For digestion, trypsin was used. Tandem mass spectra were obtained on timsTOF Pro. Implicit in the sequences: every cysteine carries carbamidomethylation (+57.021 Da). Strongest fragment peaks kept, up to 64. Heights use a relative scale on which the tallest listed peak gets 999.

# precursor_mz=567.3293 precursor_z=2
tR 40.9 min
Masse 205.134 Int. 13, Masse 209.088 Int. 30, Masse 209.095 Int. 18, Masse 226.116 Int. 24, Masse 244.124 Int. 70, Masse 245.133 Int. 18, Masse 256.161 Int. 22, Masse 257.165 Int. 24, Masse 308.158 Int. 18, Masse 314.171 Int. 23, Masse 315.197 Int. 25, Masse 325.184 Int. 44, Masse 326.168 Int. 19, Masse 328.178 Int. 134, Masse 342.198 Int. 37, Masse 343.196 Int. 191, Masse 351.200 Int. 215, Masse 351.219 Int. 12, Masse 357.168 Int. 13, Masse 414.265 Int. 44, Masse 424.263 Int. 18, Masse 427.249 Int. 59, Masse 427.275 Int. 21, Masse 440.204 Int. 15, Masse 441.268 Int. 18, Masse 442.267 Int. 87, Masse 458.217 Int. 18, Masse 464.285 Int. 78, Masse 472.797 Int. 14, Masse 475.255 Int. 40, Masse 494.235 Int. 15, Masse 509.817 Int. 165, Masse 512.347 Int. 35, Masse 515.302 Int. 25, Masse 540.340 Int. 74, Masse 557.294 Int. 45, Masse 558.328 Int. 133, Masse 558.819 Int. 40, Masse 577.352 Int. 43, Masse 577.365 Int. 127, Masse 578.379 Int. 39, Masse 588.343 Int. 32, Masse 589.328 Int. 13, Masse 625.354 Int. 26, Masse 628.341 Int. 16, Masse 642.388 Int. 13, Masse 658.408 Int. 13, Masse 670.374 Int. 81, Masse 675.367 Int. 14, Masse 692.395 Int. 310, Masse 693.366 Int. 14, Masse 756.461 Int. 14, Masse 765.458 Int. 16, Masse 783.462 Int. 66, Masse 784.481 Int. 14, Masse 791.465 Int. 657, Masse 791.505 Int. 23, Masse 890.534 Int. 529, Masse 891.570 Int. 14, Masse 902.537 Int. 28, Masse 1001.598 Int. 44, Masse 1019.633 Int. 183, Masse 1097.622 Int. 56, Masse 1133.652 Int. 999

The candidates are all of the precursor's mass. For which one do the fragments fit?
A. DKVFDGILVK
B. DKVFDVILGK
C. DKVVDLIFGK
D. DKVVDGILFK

C
Matching the b and y ions to the spectrum gives 4 for A, 4 for B, 12 for C and 8 for D.

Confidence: 99%
Marked peaks: 226.116 [b2-H2O] | 314.171 [internal VVD] | 325.184 [b3-H2O] | 326.168 [b3-NH3] | 343.196 [b3] | 351.200 [y3] | 441.268 [internal VDLI] | 442.267 [b4] | 464.285 [y4] | 509.817 [y9++] | 557.294 [b5] | 558.328 [precursor-H2O++] | 558.819 [precursor-NH3++] | 577.365 [y5] | 670.374 [b6] | 675.367 [y6-NH3] | 692.395 [y6] | 765.458 [b7-H2O] | 783.462 [b7] | 791.465 [y7] | 890.534 [y8] | 1001.598 [y9-NH3] | 1133.652 [precursor]